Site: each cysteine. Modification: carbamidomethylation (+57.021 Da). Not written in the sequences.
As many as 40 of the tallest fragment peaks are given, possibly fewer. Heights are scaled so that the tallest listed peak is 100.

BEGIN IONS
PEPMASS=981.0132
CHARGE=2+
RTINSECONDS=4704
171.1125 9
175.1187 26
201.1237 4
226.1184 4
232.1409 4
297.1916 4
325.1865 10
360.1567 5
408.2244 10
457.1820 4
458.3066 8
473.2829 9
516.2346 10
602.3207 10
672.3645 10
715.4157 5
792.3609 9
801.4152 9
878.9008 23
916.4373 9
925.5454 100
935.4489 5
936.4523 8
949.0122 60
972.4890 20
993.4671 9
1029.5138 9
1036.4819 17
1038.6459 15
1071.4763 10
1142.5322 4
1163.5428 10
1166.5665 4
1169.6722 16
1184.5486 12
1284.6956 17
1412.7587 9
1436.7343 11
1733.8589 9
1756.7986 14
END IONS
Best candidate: KVSSM[+15.9949]QDMIPLLEQVAR - confident, 99%
Precursor error: -0.2 ppm; Matched intensity: 63%; Bonds covered: 10 of 16; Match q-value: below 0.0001; Precursor neutral mass: 1960.012 Da
Fragment ions: 175.1187 y1; 473.2829 y4; 602.3207 y5; 715.4157 y6; 925.5454 y8; 1038.6459 y9; 1169.6722 y10; 1284.6956 y11; 1412.7587 y12; 1733.8589 y15; 792.3609 b7; 1036.4819 b9; 297.1916 b3-H2O; 949.0122 parent-CH4SO²⁺; 972.4890 parent-NH3²⁺; 171.1125 internal VA; 360.1567 internal DMI

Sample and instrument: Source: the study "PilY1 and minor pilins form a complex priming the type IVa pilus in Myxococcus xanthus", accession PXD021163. In terms of species, the sample is from Myxococcus xanthus DK 1622. The sample: strain: DK1622 derivative. Cleavage enzyme: trypsin. Spectrometer: Q Exactive.